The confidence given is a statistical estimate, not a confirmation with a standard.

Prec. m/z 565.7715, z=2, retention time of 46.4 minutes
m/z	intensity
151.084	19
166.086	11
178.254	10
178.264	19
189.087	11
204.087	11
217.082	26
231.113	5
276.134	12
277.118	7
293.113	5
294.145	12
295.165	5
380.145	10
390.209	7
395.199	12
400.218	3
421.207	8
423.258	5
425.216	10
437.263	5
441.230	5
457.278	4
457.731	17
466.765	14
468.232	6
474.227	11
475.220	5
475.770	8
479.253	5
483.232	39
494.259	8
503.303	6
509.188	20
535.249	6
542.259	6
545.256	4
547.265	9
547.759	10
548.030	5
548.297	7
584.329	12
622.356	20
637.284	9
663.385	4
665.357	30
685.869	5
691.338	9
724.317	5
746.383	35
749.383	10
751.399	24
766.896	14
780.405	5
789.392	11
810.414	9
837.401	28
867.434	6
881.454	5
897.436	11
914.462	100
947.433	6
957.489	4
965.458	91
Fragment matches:
y1 +F: 166.086
y2 +Q: 294.145
y4 +SL: 494.259
y5 +K: 622.356
y6 +E: 751.399
y7 +Y: 914.462
y7++: 457.731
b2 +SE: 217.082
b3 +Y: 380.145
b4 +E: 509.188
b5 +K: 637.284
b6 +S: 724.317
b7 +L: 837.401
b8 +Q: 965.458
b8++: 483.232
y2-H2O: 276.134
y2-NH3: 277.118
y7-NH3: 897.436
b8-H2O++: 474.227
a2: 189.087
int. EY: 293.113
int. YEK: 421.207
int. KSLQ: 457.278
Peptide matches:
  SEYEKSLQF (99%)
PTMs: none
Chemical formula: C51H75N11O18
Theoretical neutral mass: 1129.5292 Da
Mass error: -0.6 ppm
Explained intensity: 57%
Bonds covered: 7 of 8
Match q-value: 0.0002
Protein's organism: Homo sapiens
Order not fixed by the main ion series: S1-E2

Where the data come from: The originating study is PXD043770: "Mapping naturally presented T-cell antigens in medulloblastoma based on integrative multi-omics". The sample is from Homo sapiens. Recorded for this sample: material: brain tumor tissue; clinical group: medulloblastoma; extract: HLA class I immunoprecipitation (W6/32). There was no protease digestion in this experiment. The mass spectrometer used was Orbitrap Fusion Lumos, with CID as the fragmentation method.